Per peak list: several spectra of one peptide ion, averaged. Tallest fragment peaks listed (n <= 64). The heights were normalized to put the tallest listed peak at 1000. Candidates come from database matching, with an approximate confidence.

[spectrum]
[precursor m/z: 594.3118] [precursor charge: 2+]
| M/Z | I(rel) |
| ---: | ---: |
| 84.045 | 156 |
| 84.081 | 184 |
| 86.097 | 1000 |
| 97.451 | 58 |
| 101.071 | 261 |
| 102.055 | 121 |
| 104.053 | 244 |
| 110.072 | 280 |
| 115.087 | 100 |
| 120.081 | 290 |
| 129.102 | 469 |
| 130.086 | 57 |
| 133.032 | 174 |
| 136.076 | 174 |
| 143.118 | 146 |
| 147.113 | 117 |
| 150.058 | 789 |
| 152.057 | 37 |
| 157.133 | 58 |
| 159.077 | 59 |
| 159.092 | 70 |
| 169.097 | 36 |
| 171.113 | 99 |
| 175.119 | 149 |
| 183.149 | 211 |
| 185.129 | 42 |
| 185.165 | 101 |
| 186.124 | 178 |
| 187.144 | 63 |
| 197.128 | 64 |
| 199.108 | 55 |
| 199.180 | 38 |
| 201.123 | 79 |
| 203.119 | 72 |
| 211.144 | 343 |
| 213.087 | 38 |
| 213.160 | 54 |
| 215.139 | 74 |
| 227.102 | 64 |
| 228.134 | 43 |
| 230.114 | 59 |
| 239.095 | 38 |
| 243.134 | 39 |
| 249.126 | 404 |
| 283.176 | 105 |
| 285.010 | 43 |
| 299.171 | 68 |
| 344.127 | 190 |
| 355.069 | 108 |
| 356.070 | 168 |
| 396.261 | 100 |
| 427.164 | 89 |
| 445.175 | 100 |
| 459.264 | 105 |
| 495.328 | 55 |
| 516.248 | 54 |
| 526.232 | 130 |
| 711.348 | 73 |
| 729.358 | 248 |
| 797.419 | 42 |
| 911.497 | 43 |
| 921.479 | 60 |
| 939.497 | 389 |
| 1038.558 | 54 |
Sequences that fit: {"GKPMDTVPLVM": "secure"}
PTMs: none
Chemical formula: C52H90N12O15S2
Calculated mass: 1186.6090 Da
Matched intensity: 45%
Protein: L-arabinose-binding periplasmic protein (araF, P02924)
Protein's organism: Escherichia coli
Fragment assignments: y1 at 150.058 | y2 at 249.126 | y4 at 459.264 | b2 at 186.124 | b3 at 283.176 | b7 at 729.358 | b9 at 939.497 | b10 at 1038.558 | b2-NH3 at 169.097 | b7-H2O at 711.348 | b9-H2O at 921.479 | a9 at 911.497 | int PMD at 344.127 | int PMDT at 445.175 | imm. K-NH3 at 84.081 | imm. L/I at 86.097 | imm. M at 104.053

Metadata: Sample origin: Escherichia coli. The technique used to fragment the peptides was HCD.